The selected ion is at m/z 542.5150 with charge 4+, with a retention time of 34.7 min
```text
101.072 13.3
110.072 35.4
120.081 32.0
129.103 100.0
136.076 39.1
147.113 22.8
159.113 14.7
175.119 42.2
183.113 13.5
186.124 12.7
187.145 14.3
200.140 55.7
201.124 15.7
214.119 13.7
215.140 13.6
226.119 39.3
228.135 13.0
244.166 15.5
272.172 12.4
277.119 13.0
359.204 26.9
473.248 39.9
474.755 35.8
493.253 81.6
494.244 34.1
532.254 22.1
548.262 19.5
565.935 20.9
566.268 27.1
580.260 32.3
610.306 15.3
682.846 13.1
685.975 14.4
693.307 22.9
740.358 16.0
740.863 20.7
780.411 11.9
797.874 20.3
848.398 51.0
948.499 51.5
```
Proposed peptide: GSVNITDDC[+57.0215]QKPQLHNPSR at M+1, 90%
Chemical formula: C88H144N30O32S; Calculated monoisotopic mass: 2165.0284 Da; Matched intensity: 52%; Source protein: Cytosolic phospholipase A2 zeta (PLA2G4F, Q68DD2); Residues: 588-606
What each peak is:
- internal QLHN, 493.253
- y8+, 948.499
- y14++, 848.398
- y1+, 175.119
- y4+, 473.248
- b3-H2O+, 226.119
- y8++, 474.755
- imm H, 110.072
- y14+++ isotope, 566.268
- y3+, 359.204
- y13+++, 532.254
- y14+++, 565.935
- y12++ isotope, 740.863
- y13++, 797.874
- y12++, 740.358
- y5+, 610.306
- imm Q, 101.072
- y11++, 682.846

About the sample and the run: The biological material was derived from Homo sapiens. Sample conditions: material: bladder tissue; method: LC-MS/MS, Q Exactive HF. Proteins were proteolysed with trypsin. Fragmentation: HCD.